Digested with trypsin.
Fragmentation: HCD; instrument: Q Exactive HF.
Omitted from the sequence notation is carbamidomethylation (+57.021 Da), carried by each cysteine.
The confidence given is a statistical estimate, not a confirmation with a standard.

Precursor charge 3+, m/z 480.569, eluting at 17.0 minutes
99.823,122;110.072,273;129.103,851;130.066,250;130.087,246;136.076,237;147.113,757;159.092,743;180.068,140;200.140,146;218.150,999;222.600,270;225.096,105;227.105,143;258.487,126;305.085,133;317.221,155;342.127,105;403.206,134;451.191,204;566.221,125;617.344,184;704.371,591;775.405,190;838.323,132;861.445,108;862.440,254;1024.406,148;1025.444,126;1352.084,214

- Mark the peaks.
  imm(H) 110.07 | y_1-H2O 129.10 | y_1-NH3 130.09 | y_1 147.11 | imm(W) 159.09 | y_2-H2O 200.14 | y_2 218.15 | int HS 225.10 | y_3 317.22 | int PED 342.13 | int PEDHS 566.22 | y_6 617.34 | y_7 704.37 | y_8 775.41 | y_9 862.44

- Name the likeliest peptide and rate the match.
  VPEDHSASGGWVAK [very high, 99%]

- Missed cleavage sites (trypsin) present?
  No missed sites.